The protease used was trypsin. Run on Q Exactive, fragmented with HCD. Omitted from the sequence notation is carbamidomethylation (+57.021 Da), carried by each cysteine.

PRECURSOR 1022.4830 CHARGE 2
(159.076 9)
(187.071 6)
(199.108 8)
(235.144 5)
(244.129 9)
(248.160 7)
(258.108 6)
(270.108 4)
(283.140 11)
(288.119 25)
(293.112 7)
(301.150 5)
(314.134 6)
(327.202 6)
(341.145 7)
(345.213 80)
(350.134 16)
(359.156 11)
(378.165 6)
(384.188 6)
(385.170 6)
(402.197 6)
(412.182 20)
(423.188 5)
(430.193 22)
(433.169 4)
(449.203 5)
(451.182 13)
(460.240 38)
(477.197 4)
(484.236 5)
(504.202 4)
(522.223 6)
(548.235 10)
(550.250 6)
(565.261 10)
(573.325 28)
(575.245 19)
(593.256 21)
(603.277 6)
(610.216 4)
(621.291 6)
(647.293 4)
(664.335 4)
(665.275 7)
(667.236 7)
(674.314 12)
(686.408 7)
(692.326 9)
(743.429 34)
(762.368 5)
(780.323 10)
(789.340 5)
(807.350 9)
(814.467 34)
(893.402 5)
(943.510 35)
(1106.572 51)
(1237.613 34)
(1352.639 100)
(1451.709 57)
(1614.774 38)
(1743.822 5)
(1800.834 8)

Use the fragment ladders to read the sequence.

Precursor: m/z 1022.4830; charge: 2+; neutral mass: 2042.951 Da.

The y series is read from the C-terminus and starts from water plus a proton (19.018):
y2 248.160: +229.142 = a gap that fits K + T (order open)
y3 345.213: +97.053 = P
y4 460.240: +115.027 = D
y5 573.325: +113.085 = L/I
y6 686.408: +113.083 = L/I
y7 743.429: +57.021 = G
y8 814.467: +71.038 = A
y9 943.510: +129.043 = E
y10 1106.572: +163.062 = Y
y11 1237.613: +131.041 = M
y12 1352.639: +115.026 = D
y13 1451.709: +99.070 = V
y14 1614.774: +163.065 = Y
y15 1743.822: +129.048 = E
y16 1800.834: +57.012 = G
From the last y ion up to MH+: 243.12 = a gap that fits D + K, or R + S (order open)

The b-ion series, read from the N-terminus, with a start of 1.007 (one proton):
b ion 244.129: +243.122 = a gap that fits D + K, or R + S (order open)
b ion 301.150: +57.021 = G
b ion 430.193: +129.043 = E
b ion 593.256: +163.063 = Y
b ion 692.326: +99.070 = V
b ion 807.350: +115.024 = D

From these steps alone: {243.122}GEYVDMYEAGLLDP{229.142}. L is written for L/I.

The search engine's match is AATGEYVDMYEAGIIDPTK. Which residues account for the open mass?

243.122 = AAT (calculated 243.122)
229.142 = TK (calculated 229.143)
Whole peptide: calculated 2042.951 Da, measured 2042.951.

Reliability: almost certain
Annotated peaks:
internal TG	159.076
internal GE	187.071
internal PT	199.108
b3	244.129
y2	248.160
internal EAG	258.108
internal TGE-H2O	270.108
b4-H2O	283.140
internal TGE	288.119
internal EY	293.112
b4	301.150
internal DPT	314.134
y3-H2O	327.202
y3	345.213
internal GEY	350.134
internal ATGE	359.156
internal YVD	378.165
a5	402.197
b5-H2O	412.182
b5	430.193
internal GEYV	449.203
internal TGEY	451.182
y4	460.240
a6	565.261
y5	573.325
b6-H2O	575.245
b6	593.256
b7-H2O	674.314
y6	686.408
b7	692.326
y7	743.429
b8-H2O	789.340
b8	807.350
y8	814.467
y9	943.510
y10	1106.572
y11	1237.613
y12	1352.639
y13	1451.709
y14	1614.774
y15	1743.822
y16	1800.834